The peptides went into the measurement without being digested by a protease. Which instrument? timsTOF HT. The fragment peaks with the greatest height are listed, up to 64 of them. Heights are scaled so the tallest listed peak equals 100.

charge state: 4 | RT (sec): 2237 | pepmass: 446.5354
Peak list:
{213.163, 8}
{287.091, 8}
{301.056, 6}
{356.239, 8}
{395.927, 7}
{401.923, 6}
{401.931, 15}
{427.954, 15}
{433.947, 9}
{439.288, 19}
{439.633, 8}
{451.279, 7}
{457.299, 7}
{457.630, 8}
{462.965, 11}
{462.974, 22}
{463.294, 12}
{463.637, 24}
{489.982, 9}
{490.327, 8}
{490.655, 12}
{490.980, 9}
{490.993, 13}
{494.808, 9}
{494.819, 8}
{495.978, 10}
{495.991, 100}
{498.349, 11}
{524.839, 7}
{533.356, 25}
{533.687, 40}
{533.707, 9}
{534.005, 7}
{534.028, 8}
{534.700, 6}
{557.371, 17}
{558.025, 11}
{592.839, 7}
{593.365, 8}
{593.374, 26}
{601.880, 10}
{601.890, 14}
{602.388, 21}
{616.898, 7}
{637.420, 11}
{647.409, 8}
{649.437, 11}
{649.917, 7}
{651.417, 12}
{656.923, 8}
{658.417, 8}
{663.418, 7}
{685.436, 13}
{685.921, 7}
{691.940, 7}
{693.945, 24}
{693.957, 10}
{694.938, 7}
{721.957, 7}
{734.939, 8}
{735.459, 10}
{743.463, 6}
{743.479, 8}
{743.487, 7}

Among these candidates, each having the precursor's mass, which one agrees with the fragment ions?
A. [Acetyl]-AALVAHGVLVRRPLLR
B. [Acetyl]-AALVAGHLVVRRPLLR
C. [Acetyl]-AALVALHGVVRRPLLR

C

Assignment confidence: 99%
Peak annotations: y11^3 (439.288); y12^3 (462.965); y13^3 (495.991); y4 (498.349); y9-NH3^2 (524.839); y9^2 (533.356); y14^3 (533.687); y15^3 (557.371); y10-NH3^2 (593.374); y10^2 (601.880); y5-NH3 (637.420); y11-NH3^2 (649.917); y11^2 (658.417); y12-NH3^2 (685.436); y12^2 (693.945); y13^2 (743.479)